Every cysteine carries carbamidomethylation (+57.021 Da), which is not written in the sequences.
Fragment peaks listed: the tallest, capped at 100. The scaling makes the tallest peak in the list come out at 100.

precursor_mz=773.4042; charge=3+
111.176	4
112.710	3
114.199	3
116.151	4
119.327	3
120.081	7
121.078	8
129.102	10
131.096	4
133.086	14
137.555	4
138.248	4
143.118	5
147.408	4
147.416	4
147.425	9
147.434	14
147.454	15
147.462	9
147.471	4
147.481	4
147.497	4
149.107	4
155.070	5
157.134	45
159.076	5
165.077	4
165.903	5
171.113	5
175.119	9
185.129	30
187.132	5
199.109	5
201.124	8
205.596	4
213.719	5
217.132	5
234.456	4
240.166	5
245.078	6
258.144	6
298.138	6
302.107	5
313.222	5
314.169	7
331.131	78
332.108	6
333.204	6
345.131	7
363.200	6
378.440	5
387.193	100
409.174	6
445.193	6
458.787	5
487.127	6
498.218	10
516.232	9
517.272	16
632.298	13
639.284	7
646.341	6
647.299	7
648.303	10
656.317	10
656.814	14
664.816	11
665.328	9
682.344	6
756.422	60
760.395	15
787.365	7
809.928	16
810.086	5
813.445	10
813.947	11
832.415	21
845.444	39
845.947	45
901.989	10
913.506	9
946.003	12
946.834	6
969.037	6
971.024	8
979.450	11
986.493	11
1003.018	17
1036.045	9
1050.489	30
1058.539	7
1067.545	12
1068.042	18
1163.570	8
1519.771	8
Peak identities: 175.12 y1 +R | 517.27 y4 +IND | 632.30 y5 +D | 832.42 y7 +SI | 979.45 y8 +M[+15.9949] | 1050.49 y9 +A | 1163.57 y10 +I | 646.34 y11(2+) +K | 1519.77 y13 +LD | 760.40 y13(2+) | 809.93 y14(2+) +V | 845.44 y15(2+) +A | 901.99 y16(2+) +I | 1003.02 y18(2+) +DS | 1067.55 y19(2+) +E | 185.13 b2 +AL | 314.17 b3 +E | 516.23 b5 +DS | 986.49 y9-CH4SO | 813.45 y15-CH4SO(2+) | 971.02 y18-CH4SO(2+) | 1058.54 y19-H2O(2+) | 498.22 b5-H2O | 682.34 b7-H2O | 157.13 a2 | 313.22 int KIA | 332.11 int EDS | 387.19 int DSIA | 445.19 int LEDS | 813.95 y15-CH4SO(2+) 13C | 845.95 y15(2+) 13C | 1068.04 y19(2+) 13C
Putative IDs:
- ALEDSIAVLDKIAM[+15.9949]SIDINDR 99%
PTMs: oxidation on M14; Calculated monoisotopic mass: 2317.1835 Da; Mass error: +3.1 ppm; Share of listed intensity explained: 51%; Bonds covered: 14 of 20; Source protein: T-complex protein 1 subunit gamma (CCT3, Q84WV1)

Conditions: Source species: Arabidopsis thaliana. Sample details: material: aerial parts; treatment: wind 4 m/s for 5 min; genotype: MKK2-TurboID transgenic. The mass spectrometer used for acquisition was Orbitrap Fusion Lumos.